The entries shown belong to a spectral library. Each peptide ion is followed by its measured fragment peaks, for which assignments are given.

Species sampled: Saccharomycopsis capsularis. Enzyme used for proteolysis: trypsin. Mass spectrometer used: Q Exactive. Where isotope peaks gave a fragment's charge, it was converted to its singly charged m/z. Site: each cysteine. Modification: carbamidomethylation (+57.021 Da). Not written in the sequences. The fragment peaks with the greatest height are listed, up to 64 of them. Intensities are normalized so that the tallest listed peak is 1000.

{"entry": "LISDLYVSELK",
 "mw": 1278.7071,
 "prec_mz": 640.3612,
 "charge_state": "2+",
 "masses": [102.0547, 120.0806, 129.1017, 130.0860, 136.0752, 147.1122, 153.1014, 157.0599, 165.0468, 173.1274, 175.1189, 199.1796, 201.1224, 203.0657, 217.0812, 227.1745, 229.1166, 242.1840, 249.1582, 260.1956, 263.1384, 270.1435, 277.1533, 298.1397, 312.0194, 312.0526, 314.2061, 316.1489, 330.1631, 337.1596, 371.2285, 389.2399, 392.1794, 393.2298, 401.1295, 408.0998, 411.2213, 429.2298, 451.2166, 461.2011, 476.2696, 479.2115, 514.2093, 535.9649, 575.3358, 578.2765, 655.2981, 677.2637, 738.3947, 851.4803, 966.4998, 1035.5059, 1053.5389, 1166.6140],
 "heights": [12, 60, 72, 38, 135, 79, 10, 15, 13, 16, 12, 1000, 26, 25, 29, 177, 15, 11, 18, 108, 23, 17, 37, 42, 12, 18, 21, 197, 25, 15, 18, 19, 17, 51, 11, 15, 21, 47, 31, 14, 188, 99, 28, 10, 90, 21, 10, 20, 107, 74, 39, 12, 450, 11],
 "assignment": ["imm. E", "", "y1-H2O", "y1-NH3", "imm. Y", "y1", "", "", "", "int(IS-CO)", "", "a2", "int(IS)", "int(SD)", "int(SE)", "b2", "int(DL)", "y2-H2O", "int(LY-CO)", "y2", "int(YV)", "", "int(LY)", "int(ISD-H2O)", "", "", "b3", "int(ISD)", "int(SEL)", "", "y3-H2O", "y3", "int(DLY)", "", "", "", "b4-H2O", "b4", "", "", "y4", "int(SDLY)", "", "", "y5", "", "", "", "y6", "y7", "y8", "", "y9", "y10"]}
Certainty: 99%

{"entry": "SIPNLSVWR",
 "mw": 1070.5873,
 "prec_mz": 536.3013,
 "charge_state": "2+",
 "masses": [101.2005, 103.0539, 110.0712, 112.0872, 115.0867, 120.0806, 125.0710, 126.8475, 128.1068, 129.1020, 130.0859, 136.0756, 143.1173, 147.1127, 149.0445, 159.0913, 164.4108, 167.0552, 167.0811, 169.3291, 171.1128, 173.1281, 175.1184, 176.1071, 184.1076, 187.1419, 195.0777, 201.1230, 207.1123, 210.1708, 212.1024, 217.0970, 221.0832, 221.1280, 235.1075, 239.0941, 280.1651, 281.0516, 292.1281, 299.0606, 310.0332, 321.5427, 325.1863, 344.1695, 344.9738, 359.0231, 361.1971, 367.1960, 377.1788, 395.1944, 415.0341, 460.2643, 475.0190, 547.2963, 660.2820, 660.3794, 668.9009, 757.3929, 774.4233, 785.3965, 853.4597, 854.4455, 871.4764],
 "heights": [15, 16, 18, 14, 27, 411, 21, 16, 50, 78, 19, 42, 47, 54, 54, 39, 15, 95, 72, 16, 33, 794, 133, 21, 57, 36, 18, 88, 41, 17, 450, 23, 18, 19, 111, 48, 19, 22, 51, 503, 16, 19, 68, 33, 47, 40, 140, 31, 25, 32, 74, 118, 17, 326, 12, 363, 19, 59, 418, 30, 20, 144, 1000],
 "assignment": ["", "", "", "imm. R-NH3", "", "", "", "", "", "", "", "", "", "", "", "imm. W", "", "", "", "", "", "a2", "y1", "", "int(PN-CO)", "", "", "b2", "", "", "int(PN)", "", "", "", "", "", "b3-H2O", "", "", "", "", "", "int(IPN)", "y2-NH3", "", "", "y2", "", "", "b4-NH3", "", "y3", "", "y4", "", "y5", "", "y6-NH3", "y6", "", "y7-H2O", "y7-NH3", "y7"]}
Certainty: 99%